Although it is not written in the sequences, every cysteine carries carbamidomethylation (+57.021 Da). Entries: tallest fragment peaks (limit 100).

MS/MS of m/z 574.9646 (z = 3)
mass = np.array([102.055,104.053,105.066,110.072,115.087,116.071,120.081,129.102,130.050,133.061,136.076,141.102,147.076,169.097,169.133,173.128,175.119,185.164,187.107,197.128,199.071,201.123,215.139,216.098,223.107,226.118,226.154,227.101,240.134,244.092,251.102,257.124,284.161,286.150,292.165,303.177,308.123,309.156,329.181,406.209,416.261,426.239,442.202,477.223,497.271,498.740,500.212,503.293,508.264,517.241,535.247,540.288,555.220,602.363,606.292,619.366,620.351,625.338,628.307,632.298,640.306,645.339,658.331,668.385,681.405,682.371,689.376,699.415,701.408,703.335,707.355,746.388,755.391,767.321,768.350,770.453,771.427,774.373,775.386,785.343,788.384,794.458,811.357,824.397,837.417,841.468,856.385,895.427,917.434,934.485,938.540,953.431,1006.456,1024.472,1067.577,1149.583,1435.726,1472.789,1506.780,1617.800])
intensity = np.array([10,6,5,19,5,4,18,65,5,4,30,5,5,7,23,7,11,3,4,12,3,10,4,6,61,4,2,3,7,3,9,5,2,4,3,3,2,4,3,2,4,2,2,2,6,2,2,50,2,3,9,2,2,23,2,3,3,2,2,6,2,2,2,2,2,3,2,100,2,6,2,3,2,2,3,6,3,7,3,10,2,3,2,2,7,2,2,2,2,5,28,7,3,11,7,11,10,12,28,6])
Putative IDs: {"SYGGYKEPAAPVSIQR": "secure, 99%"}
Modifications: none
Chemical formula: C77H119N21O24
Mass error: -1.0 ppm
Cleavages seen: 11 of 15
From protein: LIM and SH3 domain protein 1 (Lasp1, Q61792)
Location: 184-199
Protein's organism: Mus musculus
Neutral mass: 1721.872 Da
Order not fixed by the main ion series: S1-Y2, G4-K6, P8-A9
Identified fragments:
m/z 699.415: y6
m/z 223.107: a2
m/z 503.293: y4
m/z 136.076: imm(Y)
m/z 938.540: y9
m/z 602.363: y5
m/z 169.133: internal-PV-CO
m/z 197.128: internal-PV
m/z 1472.789: y14
m/z 175.119: y1
m/z 1024.472: b10
m/z 102.055: imm(E)
m/z 785.343: b7
m/z 201.123: internal-SI
m/z 251.102: b2
m/z 240.134: internal-PAA
m/z 169.097: internal-PA
m/z 1067.577: y10
m/z 953.431: b9
m/z 173.128: internal-SI-CO
m/z 770.453: y7
m/z 141.102: internal-PA-CO
m/z 416.261: y3
m/z 286.150: y2-NH3
m/z 187.107: internal-VS
m/z 292.165: internal-YK
m/z 303.177: y2
m/z 227.101: internal-EP
m/z 1006.456: b10-H2O
m/z 329.181: internal-SIQ
m/z 406.209: internal-GGYK
m/z 284.161: internal-PVS
m/z 477.223: b9 2+
m/z 681.405: y6-H2O
m/z 308.123: b3

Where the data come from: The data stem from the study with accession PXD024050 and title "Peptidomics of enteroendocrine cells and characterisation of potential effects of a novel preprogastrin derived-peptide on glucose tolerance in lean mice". The biological source of the sample is Mus musculus. Protease: none. The experiment used Q Exactive as its mass spectrometer.